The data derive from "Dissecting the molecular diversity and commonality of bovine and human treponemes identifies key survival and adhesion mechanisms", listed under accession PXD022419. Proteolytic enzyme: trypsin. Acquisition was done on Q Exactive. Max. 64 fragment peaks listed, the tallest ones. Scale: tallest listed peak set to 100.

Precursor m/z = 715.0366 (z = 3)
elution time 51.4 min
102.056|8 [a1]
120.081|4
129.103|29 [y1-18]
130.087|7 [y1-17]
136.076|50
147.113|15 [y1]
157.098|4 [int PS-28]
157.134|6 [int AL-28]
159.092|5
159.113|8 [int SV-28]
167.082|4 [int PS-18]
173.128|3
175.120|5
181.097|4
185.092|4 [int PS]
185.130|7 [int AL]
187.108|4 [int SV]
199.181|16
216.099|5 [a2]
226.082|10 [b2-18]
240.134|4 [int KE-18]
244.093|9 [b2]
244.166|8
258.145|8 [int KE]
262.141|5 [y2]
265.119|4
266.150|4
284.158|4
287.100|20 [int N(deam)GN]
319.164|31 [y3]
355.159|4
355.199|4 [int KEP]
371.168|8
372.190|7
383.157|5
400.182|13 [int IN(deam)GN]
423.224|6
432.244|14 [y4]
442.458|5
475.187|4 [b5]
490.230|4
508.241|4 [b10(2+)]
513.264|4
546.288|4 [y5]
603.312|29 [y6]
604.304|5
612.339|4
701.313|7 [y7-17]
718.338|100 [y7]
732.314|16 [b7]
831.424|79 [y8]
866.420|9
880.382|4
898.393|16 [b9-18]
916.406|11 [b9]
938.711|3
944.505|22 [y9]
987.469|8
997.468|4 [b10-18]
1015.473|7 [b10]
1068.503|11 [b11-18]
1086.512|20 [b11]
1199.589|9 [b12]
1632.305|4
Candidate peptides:
1) ENSGSKEPSVALIIN(deam)GNLGDK [fairly confident]
Molecular formula: C90H151N25O35; Monoisotopic mass: 2142.0804 Da; Cleavages seen: 15 of 20; From protein: ABC transporter substrate-binding protein PnrA-like domain-containing protein (HMPREF9195_01189, A0AA87NRV4); Location: 24-44; Order not fixed by the main ion series: E1-N2, S3-S5, K6-E7, P8-S9